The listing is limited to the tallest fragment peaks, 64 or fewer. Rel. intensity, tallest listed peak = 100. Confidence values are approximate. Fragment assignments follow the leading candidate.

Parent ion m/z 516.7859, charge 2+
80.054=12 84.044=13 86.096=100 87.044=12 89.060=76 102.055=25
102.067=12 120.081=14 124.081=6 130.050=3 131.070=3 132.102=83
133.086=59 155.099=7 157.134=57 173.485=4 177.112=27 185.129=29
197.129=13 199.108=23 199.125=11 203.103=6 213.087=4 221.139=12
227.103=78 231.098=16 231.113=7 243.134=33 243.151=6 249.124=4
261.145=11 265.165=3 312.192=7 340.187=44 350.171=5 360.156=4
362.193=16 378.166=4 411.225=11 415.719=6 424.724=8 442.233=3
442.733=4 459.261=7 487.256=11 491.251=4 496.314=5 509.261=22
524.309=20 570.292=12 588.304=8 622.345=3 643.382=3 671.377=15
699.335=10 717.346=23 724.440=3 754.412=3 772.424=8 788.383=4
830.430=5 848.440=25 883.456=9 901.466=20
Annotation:
132.102,y1 +L
261.145,y2 +E
362.193,y3 +T
509.261,y4 +F
622.345,y5 +I
848.440,y7 +PE
185.129,b2 +AL
411.225,b4 +PE
524.309,b5 +I
671.377,b6 +F
772.424,b7 +T
901.466,b8 +E
243.134,y2-18
491.251,y4-18
830.430,y7-18
754.412,b7-18
883.456,b8-18
157.134,a2
496.314,a5
643.382,a6
199.108,int. PE-28
203.103,int. TE-28
213.087,int. TE-18
227.103,int. PE
231.098,int. TE
231.113,int. FT-18
249.124,int. FT
340.187,int. LPE
360.156,int. FTE-18
378.166,int. FTE
487.256,int. PEIF
588.304,int. PEIFT
717.346,int. PEIFTE
84.044,immonium E-18
86.096,immonium L/I
102.055,immonium E
120.081,immonium F
Peptide: ALPEIFTEL
Confidence in the match: high
Competing matches: none
Mods: none | Elemental formula: C49H77N9O15 | Calculated mass: 1031.5539 Da | Error: +3.2 ppm | Bond coverage: 6 of 8 | Order taken from the database: A1-L2, P3-E4

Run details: Taxon: Homo sapiens. Conditions of this sample: run type: fraction series; strain: SK-N-MC expressing HLA-A*02:01; material: cells; health: Ewing sarcoma; treatment: interferon gamma; dose: 100 IU/mL; time: 24 h; extract: HLA class I peptides (bb7.2 immunoprecipitation); fraction: 1. Digestion: none; peptides measured without protease treatment. MS2 spectra: HCD, acquired on Orbitrap Fusion.